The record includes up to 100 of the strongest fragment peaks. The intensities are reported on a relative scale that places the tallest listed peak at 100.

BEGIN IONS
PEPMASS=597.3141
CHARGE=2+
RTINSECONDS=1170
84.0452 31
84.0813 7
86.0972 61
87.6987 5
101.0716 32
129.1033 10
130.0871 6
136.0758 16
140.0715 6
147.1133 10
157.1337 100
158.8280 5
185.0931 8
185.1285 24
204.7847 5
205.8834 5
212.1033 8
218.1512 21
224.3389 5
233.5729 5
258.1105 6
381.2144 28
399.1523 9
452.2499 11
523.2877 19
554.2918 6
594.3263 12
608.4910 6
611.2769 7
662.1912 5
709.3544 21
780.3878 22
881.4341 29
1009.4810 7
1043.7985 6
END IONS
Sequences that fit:
1. AIQTADAAAYAK, 0.99
Molecular formula: C52H84N14O18
Intensity explained: 84%
Cleavages seen: 10 of 11
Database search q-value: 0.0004
Protein: GTP-binding protein ypt5 (SMACR_01582, A0A8S9A339)
Protein's organism: Sordaria macrospora
Measured neutral mass: 1192.614 Da
Annotated peaks:
m/z 84.0452: imm. Q-NH3
m/z 84.0813: imm. K-NH3
m/z 86.0972: imm. L/I
m/z 101.0716: imm. Q
m/z 129.1033: y1-H2O
m/z 130.0871: y1-NH3
m/z 136.0758: imm. Y
m/z 147.1133: y1
m/z 157.1337: a2
m/z 185.1285: b2
m/z 218.1512: y2
m/z 258.1105: int. ADA
m/z 381.2144: y3
m/z 452.2499: y4
m/z 523.2877: y5
m/z 594.3263: y6
m/z 709.3544: y7
m/z 780.3878: y8
m/z 881.4341: y9
m/z 1009.4810: y10

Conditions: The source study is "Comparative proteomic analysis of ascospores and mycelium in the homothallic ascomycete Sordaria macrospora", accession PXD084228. Sampled organism(s): Sordaria macrospora. The enzyme used for digestion was trypsin. Instrument: Q Exactive HF; fragmentation: HCD.